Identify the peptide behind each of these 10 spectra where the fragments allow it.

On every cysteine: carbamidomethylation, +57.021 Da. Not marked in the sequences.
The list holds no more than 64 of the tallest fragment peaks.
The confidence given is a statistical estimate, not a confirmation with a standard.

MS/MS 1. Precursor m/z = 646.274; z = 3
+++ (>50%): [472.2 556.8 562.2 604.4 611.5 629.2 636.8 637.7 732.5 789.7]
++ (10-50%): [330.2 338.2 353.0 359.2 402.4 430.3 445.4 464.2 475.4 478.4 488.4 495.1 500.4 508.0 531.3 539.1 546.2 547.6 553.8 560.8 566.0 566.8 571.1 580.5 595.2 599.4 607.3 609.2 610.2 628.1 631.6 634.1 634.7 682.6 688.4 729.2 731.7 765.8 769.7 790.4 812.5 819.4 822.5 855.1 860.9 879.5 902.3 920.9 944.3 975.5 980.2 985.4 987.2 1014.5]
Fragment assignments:
mz,ion
338.2,y7(2+)
475.4,y5
488.4,y9(2+)
531.3,b5
539.1,y10(2+)
562.2,y6
688.4,b12(2+)
731.7,b13(2+)
732.5,y14(2+)
812.5,y15(2+)
860.9,y16(2+)
975.5,y9
Top candidate: ESPCGDNTTWNLSGN[+0.9840]GAR (confidence 0.95)

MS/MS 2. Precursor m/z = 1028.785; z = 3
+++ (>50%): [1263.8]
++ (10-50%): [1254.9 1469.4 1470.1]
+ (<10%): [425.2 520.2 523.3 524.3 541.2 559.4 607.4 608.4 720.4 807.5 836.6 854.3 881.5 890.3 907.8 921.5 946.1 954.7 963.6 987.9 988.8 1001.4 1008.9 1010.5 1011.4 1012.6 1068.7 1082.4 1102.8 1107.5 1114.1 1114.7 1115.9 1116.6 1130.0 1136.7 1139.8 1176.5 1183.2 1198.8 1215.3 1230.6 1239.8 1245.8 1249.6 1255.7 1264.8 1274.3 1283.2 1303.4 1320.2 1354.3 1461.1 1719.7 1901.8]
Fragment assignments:
mz,ion
520.2,y4
541.2,b6-H2O
559.4,b6
607.4,y5
608.4,y5 M+1
720.4,y6
807.5,y7
921.5,y8
1082.4,b19(2+)
1115.9,y18(2+)
1183.2,b21(2+)
1230.6,b22-H2O(2+)
1239.8,b22(2+)
1254.9,y21-H2O(2+)
1263.8,y21(2+)
1274.3,b23-H2O(2+)
1283.2,b23(2+)
1470.1,b26(2+)
Top candidate: VSSN[+0.9840]GLPPTPDQELCECMFNSLSCNVK (confidence 0.80)

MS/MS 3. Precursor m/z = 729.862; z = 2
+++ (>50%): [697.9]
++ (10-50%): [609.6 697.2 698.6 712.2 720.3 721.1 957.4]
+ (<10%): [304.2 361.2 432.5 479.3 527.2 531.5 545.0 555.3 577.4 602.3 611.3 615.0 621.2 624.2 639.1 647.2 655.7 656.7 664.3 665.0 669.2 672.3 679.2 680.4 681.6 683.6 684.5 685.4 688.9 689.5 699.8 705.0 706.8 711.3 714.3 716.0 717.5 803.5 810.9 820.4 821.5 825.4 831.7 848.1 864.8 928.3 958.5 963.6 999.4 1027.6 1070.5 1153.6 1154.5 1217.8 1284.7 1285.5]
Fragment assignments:
mz,ion
304.2,y2
479.3,y7(2+)
602.3,y5
609.6,y9(2+)
611.3,a5
820.4,y6
821.5,y6 M+1
928.3,b7
957.4,y7
958.5,y7 M+1
1027.6,b8
1070.5,y8
1284.7,b10
Top candidate: IQM[+15.9949]LHW[+31.9898]AVQER (confidence 0.90)

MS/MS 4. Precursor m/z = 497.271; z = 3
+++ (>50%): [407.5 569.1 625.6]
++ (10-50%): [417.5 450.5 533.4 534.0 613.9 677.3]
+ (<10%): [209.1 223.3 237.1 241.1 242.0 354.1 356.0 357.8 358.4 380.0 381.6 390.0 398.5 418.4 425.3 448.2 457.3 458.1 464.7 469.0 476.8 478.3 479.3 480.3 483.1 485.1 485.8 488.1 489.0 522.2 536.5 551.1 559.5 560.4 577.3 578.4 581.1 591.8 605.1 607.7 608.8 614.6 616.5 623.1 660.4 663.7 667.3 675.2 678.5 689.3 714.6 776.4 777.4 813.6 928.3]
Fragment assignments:
mz,ion
241.1,b2
354.1,b3
357.8,y6(2+)
407.5,y7(2+)
417.5,y11(3+)
425.3,b4
448.2,y4
450.5,y12(3+)
457.3,b8(2+)
464.7,y8(2+)
533.4,y9(2+)
569.1,y10(2+)
577.3,y5
578.4,y5 M+1
613.9,b11-H2O(2+)
625.6,y11(2+)
677.3,b6
776.4,b7
777.4,b7 M+1
Top candidate: [+27.9949]-IVLAHDVHETTVK (confidence 0.85)

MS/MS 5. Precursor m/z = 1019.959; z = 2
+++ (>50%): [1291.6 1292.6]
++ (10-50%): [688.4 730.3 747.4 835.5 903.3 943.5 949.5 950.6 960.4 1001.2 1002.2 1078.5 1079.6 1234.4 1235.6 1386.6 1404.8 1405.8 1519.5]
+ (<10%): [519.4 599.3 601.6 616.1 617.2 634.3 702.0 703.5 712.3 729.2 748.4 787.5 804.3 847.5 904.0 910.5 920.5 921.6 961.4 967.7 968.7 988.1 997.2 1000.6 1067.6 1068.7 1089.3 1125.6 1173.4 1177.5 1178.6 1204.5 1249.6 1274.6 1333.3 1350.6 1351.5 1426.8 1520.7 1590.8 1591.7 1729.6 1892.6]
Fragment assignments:
mz,ion
616.1,b6-H2O
617.2,b6-NH3
634.3,b6
688.4,y6
703.5,y13(2+)
730.3,b7-NH3
747.4,b7
748.4,b7 M+1
804.3,b8
835.5,y7
943.5,b10-NH3
960.4,b10
961.4,b10 M+1
1204.5,b12
1235.6,y11
1274.6,y12-H2O
1292.6,y12
1351.5,b13
1520.7,y14
Top candidate: FANDADIGGVEN[+0.9840]FSGSFYK (confidence 0.65) or FANDADIGGVENFSGSFYK picked at isotope +1 (confidence 0.25)

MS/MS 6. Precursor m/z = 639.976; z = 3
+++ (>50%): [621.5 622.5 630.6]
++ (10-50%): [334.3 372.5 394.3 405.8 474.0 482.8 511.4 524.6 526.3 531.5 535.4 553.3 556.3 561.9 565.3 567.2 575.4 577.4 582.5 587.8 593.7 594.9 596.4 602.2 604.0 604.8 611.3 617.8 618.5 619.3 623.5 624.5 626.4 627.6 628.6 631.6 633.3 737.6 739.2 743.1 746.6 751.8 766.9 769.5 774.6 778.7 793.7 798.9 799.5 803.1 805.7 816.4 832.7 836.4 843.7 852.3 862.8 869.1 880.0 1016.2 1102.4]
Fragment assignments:
mz,ion
556.3,b5
575.4,y10(2+)
624.5,y11(2+)
746.6,y13(2+)
769.5,b7
803.1,y14(2+)
816.4,y8
852.3,y15(2+)
1102.4,b9
Top candidate: DVVIENVWM[+15.9949]LN[+0.9840]GNNGAR (confidence 0.75) or DVVIENVW[+15.9949]MLN[+0.9840]GNNGAR (confidence 0.10)

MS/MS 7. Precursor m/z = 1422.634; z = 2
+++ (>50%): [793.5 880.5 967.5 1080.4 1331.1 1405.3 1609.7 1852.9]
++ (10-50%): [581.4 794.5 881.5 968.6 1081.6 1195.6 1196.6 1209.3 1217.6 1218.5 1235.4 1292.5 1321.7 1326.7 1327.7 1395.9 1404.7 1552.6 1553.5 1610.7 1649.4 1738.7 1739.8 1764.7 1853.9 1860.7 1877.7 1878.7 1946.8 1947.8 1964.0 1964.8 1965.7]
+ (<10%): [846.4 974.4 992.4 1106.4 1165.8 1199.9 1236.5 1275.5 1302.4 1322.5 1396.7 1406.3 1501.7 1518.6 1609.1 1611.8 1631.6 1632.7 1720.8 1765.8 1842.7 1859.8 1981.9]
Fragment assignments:
mz,ion
581.4,y4
793.5,y6
794.5,y6 M+1
846.4,b8-H2O
880.5,y7
881.5,y7 M+1
967.5,y8
968.6,y8 M+1
974.4,b9-H2O
992.4,b9
1080.4,y9
1081.6,y9 M+1
1106.4,b10
1165.8,y20(2+)
1195.6,y10
1196.6,y10 M+1
1209.3,y21(2+)
1217.6,b11-H2O
1218.5,b11-NH3
1235.4,b11
1236.5,b11 M+1
1275.5,b12-NH3
1292.5,b12
1302.4,y22(2+)
1321.7,y23-H2O(2+)
1326.7,y11
1327.7,y11 M+1
1501.7,b14-NH3
1518.6,b14
1552.6,y13
1553.5,y13 M+1
1609.7,y14
1610.7,y14 M+1
1631.6,b15-H2O
1720.8,y15-H2O
1738.7,y15
1739.8,y15 M+1
1764.7,b16
1765.8,b16 M+1
1852.9,y16
1853.9,y16 M+1
1859.8,b17-H2O
1860.7,b17-NH3
1877.7,b17
1878.7,b17 M+1
1946.8,b18-H2O
1947.8,b18-H2O M+1
Top candidate: AIGWSFTTQNEGPEMDISSPDFVCR (confidence 0.99)

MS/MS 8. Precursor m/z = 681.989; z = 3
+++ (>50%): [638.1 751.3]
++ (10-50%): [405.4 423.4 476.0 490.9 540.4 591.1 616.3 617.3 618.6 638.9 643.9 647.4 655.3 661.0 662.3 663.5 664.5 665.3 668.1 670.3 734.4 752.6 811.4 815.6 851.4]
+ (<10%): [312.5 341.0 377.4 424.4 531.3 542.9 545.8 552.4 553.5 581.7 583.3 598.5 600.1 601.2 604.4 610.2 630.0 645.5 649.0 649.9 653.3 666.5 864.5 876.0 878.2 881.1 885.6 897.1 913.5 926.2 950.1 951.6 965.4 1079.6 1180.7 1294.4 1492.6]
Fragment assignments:
mz,ion
423.4,y3
424.4,y3 M+1
476.0,b8(2+)
531.3,b9-H2O(2+)
540.4,b9(2+)
552.4,y4
581.7,b10-H2O(2+)
591.1,b10(2+)
638.1,b11-H2O(2+)
647.4,b11(2+)
662.3,y5-H2O
734.4,y6-NH3
751.3,y6
811.4,b14(2+)
851.4,b7
864.5,y7
876.0,b15-H2O(2+)
913.5,y15(2+)
965.4,y8
1079.6,b9
1180.7,b10
1492.6,b13
Top candidate: MSLVM[+31.9898]AWVETIAQEM[+15.9949]TR (confidence 0.45) or M[+31.9898]SLVMAWVETIAQEM[+15.9949]TR (confidence 0.25) or MSLVMAW[+31.9898]VETIAQEM[+15.9949]TR (confidence 0.20)

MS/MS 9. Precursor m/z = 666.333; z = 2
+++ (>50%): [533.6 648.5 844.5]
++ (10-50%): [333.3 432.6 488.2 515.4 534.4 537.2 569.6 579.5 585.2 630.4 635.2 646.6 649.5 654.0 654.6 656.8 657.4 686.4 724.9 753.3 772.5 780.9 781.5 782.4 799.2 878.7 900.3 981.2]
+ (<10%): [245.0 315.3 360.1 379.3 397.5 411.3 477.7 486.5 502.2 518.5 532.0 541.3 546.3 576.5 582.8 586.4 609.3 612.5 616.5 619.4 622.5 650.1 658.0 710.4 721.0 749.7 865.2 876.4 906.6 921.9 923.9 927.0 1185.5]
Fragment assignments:
mz,ion
245.0,b2
315.3,y3-H2O
333.3,y3
360.1,b3
488.2,b4
515.4,y5-H2O
533.6,y5
534.4,y5 M+1
585.2,b5
646.6,y6
657.4,precursor-H2O(2+)
686.4,b6
781.5,b7-H2O
782.4,b7-H2O M+1
844.5,y8
Top candidate: FN[-17.0265]DQPTITVGTR (confidence 0.70)

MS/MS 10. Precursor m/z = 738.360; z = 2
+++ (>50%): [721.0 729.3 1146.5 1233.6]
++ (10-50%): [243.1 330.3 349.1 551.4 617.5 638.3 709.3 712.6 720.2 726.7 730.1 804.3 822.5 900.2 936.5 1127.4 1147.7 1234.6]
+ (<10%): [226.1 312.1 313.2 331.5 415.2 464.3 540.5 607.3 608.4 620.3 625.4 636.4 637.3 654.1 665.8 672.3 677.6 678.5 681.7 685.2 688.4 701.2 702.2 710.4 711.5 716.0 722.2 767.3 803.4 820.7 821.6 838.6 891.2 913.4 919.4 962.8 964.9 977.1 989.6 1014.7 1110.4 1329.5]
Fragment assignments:
mz,ion
226.1,b2-NH3
243.1,b2
312.1,b3-H2O
330.3,b3
349.1,y2
464.3,y3
551.4,y4
617.5,y11(2+)
620.3,y5-H2O
636.4,b6-H2O
637.3,b6-NH3
638.3,y5
709.3,y6
710.4,y6 M+1
729.3,precursor-H2O(2+)
767.3,b7
804.3,y7-H2O
822.5,y7
838.6,b8
919.4,y8-NH3
936.5,y8
1110.4,b11-NH3
1127.4,b11
1146.5,y10
1147.7,y10 M+1
1233.6,y11
1234.6,y11 M+1
1329.5,b12
Top candidate: NQSPINLASSDW[+15.9949]K (confidence 0.90)

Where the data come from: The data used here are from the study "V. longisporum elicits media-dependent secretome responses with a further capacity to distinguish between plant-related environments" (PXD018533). Sample organism: Verticillium longisporum. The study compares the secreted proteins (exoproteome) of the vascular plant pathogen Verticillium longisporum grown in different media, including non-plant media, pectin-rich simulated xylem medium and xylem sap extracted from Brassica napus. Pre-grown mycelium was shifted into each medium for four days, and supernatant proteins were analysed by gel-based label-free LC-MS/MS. Sample conditions: strain: Vl43; material: culture supernatant (exoproteome); medium: simulated xylem medium; time: 4 days in test medium after 4 days pre-culture. Proteins were cut into peptides with trypsin. Measured on LTQ Orbitrap Velos (CID). The fragment scans are low resolution (about ±0.5 m/z).